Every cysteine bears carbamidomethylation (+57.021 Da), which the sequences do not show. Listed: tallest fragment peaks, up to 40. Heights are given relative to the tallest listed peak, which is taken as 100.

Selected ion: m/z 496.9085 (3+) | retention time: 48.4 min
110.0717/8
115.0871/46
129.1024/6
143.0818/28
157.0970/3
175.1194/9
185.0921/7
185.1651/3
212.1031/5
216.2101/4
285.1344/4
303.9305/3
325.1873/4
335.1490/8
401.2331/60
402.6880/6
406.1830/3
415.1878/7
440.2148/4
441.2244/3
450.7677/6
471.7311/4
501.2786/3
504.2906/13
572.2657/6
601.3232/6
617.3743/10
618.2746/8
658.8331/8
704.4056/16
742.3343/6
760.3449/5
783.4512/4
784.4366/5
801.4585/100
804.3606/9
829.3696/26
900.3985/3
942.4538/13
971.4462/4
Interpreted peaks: 175.12 -> y1, 335.15 -> y2, 804.36 -> y6, 402.69 -> y6++, 285.13 -> b2, 441.22 -> b4, 572.27 -> b5, 110.07 -> immonium H
Assignment: HFVGMLPEKDCR, strong
Modifications: only the fixed ones | Elemental formula: C64H101N19O18S2 | Error: +1.6 ppm | Bonds covered: 6 of 11 | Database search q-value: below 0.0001 | Taxon: Mus musculus | Precursor neutral mass: 1487.704 Da | Stretches of unproven order: H1-F2, V3-G4, P7-D10
Another precursor seems to contribute: AASGTKEDPNLVPSISNKR [z=4] - 143.08 -> b2, 504.29 -> y4, 617.37 -> y5, 704.41 -> y6, 760.34 -> b8, 801.46 -> y7, 971.45 -> b10

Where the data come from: Sample species: Mus musculus. Conditions of this sample: genotype: wild type; health: healthy. Protease: trypsin. Mass spectrometer: Q Exactive HF-X. Fragmentation method: HCD.